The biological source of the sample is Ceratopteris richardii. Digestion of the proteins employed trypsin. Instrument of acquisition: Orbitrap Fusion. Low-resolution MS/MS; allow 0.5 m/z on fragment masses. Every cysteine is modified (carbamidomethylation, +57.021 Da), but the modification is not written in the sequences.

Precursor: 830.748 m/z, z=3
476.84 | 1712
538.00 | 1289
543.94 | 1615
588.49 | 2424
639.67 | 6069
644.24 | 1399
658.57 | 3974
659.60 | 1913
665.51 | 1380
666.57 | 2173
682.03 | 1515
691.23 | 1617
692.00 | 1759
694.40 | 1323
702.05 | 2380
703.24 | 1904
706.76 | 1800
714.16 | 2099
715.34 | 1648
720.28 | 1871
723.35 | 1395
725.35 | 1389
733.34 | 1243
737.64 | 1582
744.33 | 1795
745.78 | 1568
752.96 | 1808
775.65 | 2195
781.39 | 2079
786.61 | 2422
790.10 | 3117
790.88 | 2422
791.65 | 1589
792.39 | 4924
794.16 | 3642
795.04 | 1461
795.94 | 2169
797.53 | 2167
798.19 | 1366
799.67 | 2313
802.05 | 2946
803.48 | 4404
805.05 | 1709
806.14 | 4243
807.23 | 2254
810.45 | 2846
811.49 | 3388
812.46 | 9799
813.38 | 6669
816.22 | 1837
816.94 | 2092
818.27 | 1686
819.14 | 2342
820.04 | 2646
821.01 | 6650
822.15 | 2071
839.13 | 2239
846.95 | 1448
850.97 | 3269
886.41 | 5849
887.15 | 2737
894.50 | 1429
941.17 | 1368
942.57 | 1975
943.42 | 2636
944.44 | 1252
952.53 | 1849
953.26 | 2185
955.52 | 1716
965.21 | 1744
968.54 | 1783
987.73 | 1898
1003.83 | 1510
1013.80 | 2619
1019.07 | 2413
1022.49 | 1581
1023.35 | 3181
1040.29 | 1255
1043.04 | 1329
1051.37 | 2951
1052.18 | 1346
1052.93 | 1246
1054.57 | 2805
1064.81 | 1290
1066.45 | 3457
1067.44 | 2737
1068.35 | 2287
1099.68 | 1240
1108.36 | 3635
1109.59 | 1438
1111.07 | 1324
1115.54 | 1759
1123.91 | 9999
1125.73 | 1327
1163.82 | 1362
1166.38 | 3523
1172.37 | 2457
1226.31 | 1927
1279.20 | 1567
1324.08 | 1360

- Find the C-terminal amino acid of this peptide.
  K, lysine.

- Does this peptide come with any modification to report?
  No, nothing to report.

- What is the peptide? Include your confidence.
  - DKDSCIASYNAVVDLHNAELKK, probability 0.99

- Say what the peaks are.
  b18³⁺ = 658.57 | y6 or b6-NH3 = 702.05 | b7 = 790.10 | y21³⁺ = 792.39 | y7 = 839.13 | y15²⁺ = 850.97 | y16²⁺ = 886.41 | y18²⁺ = 1023.35 | b9 = 1040.29 | y19²⁺ = 1066.45 | b20²⁺ = 1108.36 | y20²⁺ = 1123.91 | y10 = 1166.38 | b21²⁺ = 1172.37

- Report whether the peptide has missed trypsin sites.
  The number of missed sites is 2: after K2 and K21.

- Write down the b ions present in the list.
  b7, b9, b18, b20 and b21.

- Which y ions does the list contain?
  y7, y10, y15, y16, y18, y19, y20 and y21.

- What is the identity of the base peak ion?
  Identity of m/z 1123.91: y20²⁺ - the last 20 residues (DSCIASYNAVVDLHNAELKK), charge 2+.